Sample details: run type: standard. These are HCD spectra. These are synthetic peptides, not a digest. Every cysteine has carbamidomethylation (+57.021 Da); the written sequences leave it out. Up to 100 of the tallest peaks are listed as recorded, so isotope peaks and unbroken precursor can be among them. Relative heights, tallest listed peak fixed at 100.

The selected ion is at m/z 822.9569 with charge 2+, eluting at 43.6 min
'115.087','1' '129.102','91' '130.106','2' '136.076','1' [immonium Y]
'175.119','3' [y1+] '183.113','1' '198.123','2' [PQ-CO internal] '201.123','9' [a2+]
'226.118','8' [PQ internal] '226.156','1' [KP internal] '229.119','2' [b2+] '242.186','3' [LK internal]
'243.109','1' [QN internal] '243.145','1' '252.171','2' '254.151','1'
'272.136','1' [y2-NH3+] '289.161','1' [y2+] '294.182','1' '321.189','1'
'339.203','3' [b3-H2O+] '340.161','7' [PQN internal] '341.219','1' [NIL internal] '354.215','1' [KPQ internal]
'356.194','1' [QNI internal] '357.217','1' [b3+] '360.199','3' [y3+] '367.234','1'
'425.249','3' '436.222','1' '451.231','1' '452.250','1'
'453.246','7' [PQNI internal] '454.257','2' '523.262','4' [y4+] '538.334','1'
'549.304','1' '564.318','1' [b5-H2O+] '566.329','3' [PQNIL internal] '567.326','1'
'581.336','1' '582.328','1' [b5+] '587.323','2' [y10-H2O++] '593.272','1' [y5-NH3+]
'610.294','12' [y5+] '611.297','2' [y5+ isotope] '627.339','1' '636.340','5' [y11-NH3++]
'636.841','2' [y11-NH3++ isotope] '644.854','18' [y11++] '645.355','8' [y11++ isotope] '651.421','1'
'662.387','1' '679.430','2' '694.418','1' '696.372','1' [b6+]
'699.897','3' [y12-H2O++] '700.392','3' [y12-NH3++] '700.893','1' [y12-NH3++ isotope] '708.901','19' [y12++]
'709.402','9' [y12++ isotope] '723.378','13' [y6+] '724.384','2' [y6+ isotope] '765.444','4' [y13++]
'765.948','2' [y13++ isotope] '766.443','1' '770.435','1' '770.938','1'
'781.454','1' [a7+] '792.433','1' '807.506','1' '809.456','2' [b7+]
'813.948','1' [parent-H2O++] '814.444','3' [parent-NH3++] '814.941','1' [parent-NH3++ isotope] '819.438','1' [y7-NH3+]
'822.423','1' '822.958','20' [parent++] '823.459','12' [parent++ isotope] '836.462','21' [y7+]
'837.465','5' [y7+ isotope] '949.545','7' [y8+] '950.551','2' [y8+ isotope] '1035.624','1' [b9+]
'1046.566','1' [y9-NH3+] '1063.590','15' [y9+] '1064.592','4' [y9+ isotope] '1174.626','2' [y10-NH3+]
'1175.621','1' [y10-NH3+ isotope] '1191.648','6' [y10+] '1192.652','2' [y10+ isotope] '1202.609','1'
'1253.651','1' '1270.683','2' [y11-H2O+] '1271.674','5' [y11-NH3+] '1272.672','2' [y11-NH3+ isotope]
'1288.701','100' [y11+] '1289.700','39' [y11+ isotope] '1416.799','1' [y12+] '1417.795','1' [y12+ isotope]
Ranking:
1. DLKPQNILLSYANR | confident, 99%
Chemical formula: C73H121N21O22
Monoisotopic mass: 1643.8995 Da
Error: -0.2 ppm
Precursor neutral mass: 1643.899 Da